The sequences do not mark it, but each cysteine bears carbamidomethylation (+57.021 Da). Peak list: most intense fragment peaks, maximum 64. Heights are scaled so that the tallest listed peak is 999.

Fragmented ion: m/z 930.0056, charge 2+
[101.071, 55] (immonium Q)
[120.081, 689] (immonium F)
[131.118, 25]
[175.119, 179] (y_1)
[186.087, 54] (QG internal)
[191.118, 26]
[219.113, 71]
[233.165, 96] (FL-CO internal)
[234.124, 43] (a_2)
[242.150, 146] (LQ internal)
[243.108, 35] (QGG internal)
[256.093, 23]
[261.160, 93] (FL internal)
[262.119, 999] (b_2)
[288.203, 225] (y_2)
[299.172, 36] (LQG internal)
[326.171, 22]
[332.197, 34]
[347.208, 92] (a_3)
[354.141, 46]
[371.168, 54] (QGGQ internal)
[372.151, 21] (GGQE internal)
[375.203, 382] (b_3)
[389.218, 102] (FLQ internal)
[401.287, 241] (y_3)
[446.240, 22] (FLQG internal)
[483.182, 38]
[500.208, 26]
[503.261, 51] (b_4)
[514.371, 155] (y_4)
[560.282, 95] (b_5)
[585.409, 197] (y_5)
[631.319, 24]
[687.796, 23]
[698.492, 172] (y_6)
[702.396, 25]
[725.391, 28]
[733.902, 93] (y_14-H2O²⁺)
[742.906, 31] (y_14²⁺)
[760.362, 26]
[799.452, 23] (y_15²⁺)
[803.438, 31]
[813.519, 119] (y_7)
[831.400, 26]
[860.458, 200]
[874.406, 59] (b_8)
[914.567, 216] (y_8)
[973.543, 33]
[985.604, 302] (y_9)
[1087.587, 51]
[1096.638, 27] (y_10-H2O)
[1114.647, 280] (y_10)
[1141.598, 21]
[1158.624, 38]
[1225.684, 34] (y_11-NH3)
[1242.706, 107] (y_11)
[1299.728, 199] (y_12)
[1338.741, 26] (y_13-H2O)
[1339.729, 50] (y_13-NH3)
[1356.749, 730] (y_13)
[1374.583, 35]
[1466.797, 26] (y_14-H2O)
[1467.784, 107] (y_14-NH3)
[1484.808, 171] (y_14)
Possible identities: {"(carb)-AFLQGGQEATDIALLLR": "almost certain"}
Modifications: carbamylation on the N-terminus; Formula: C82H135N23O26; Monoisotopic mass: 1857.9949 Da; Protein: Dynactin subunit 1 (DCTN1, Q14203); Position in protein: 769-785; Organism: Homo sapiens

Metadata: Taxonomy: Homo sapiens. The sample: material: bladder tissue; method: LC-MS/MS, Q Exactive HF. Cleavage enzyme: trypsin. The spectra were recorded with HCD fragmentation.